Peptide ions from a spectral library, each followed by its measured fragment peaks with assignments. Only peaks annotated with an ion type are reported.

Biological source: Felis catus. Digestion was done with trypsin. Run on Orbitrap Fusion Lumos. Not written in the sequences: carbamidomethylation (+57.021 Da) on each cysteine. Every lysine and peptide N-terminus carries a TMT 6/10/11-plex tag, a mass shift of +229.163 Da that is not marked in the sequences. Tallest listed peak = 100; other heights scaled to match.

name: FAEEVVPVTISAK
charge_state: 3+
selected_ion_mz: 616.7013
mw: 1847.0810
peak_mz: [102.0550,120.0806,169.1334,187.1439,197.1283,201.1232,215.1388,230.1701,280.1655,296.1967,298.1762,302.1714,349.2434,376.2758,377.2387,415.2728,420.2820,447.3129,448.2758,463.7968,472.8027,516.3348,534.3449,549.3236,577.3183,647.4286,678.3652,706.3603,730.4648,748.4759,777.4338,805.4284,847.5442,876.5021,886.4865,904.4965,926.5851,944.5963,1001.5463,1100.6199,1183.6534,1201.6715]
relInt: [1,2,23,8,17,3,3,13,24,1,16,1,2,26,4,1,1,30,5,3,5,3,77,1,14,25,7,85,2,47,14,100,7,8,2,87,3,27,2,3,5,1]
label: ["imm E","imm F","internal VP-CO","internal TI-CO","internal VP","internal VT","internal TI","intact tag","internal PVT-H2O","internal VVP","internal PVT","internal TIS","a1","y1","b1","y6-H2O 2+","a2","y2","b2","y7-H2O 2+","y7 2+","y3-H2O","y3","a3","b3","y4","a4","b4","y5-H2O","y5","a5","b5","y6","a6","b6-H2O","b6","y7-H2O","y7","b7","b8","b9-H2O","b9"]
Certainty: 99%

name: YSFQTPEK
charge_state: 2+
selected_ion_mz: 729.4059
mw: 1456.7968
peak_mz: [136.0752,230.1697,365.2390,376.2750,393.2325,480.2635,602.3706,703.4185,755.3913,813.4600,856.4399,978.5475,1065.5756]
relInt: [15,100,13,42,26,16,69,20,25,9,26,14,21]
label: ["imm Y","intact tag","a1","y1","b1","b2","y3","y4","b4","y5-H2O","b5","y6","y7"]
Certainty: 99%

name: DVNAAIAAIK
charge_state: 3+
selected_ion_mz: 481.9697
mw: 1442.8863
peak_mz: [157.1328,185.1275,230.1692,256.1646,345.1962,376.2746,444.2645,489.3586,558.3067,560.3952,601.3489,629.3439,631.4323,672.3861,700.3806,744.5162,813.4635,884.5001,955.5377]
relInt: [9,6,15,2,7,77,7,57,35,42,9,66,39,9,100,7,9,3,2]
label: ["internal AI-CO","internal AI","intact tag","internal AAI","b1","y1","b2","y2","b3","y3","a4","b4","y4","a5","b5","y5","b6","b7","b8"]
Certainty: 99%